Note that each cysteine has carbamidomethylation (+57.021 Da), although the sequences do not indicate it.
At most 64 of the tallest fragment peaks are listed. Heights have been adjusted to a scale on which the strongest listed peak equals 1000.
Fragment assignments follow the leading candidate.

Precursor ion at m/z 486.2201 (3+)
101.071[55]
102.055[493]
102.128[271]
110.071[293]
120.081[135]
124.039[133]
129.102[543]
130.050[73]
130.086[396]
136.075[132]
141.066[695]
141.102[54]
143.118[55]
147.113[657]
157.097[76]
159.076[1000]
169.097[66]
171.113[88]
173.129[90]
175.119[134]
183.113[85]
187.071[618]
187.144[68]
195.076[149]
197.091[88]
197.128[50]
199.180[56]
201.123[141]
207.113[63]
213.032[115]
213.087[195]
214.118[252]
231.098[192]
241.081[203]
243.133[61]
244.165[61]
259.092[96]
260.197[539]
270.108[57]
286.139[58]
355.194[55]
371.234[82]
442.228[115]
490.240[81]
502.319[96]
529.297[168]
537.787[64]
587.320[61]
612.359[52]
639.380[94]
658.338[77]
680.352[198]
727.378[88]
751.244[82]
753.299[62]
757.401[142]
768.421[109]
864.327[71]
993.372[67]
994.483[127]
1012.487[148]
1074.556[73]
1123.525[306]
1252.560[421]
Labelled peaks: 102.055: imm. E; 110.071: imm. H; 129.102: y1-18; 130.086: y1-17; 147.113: y1; 159.076: a2; 187.071: b2; 231.098: internal-EE-28; 241.081: internal-EE-18; 243.133: internal-LE; 259.092: internal-EE; 260.197: y2; 371.234: y3-18; 442.228: y7^2+; 502.319: y4; 639.380: y5; 768.421: y6; 994.483: y8-18; 1012.487: y8; 1123.525: y9-18; 1252.560: y10-18
Candidates, best first: {"GEEEEDEHLELK": "99%"}
Error: +1.3 ppm
Matched intensity: 58%
Protein's organism: Danio rerio
Order not shown by the fragments: G1-E2, L9-E10

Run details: The sample was sourced from Danio rerio. Sample conditions: material: larval heads. The enzyme used for digestion was trypsin. Measured on Q Exactive. Where isotope peaks gave a fragment's charge, it was converted to its singly charged m/z.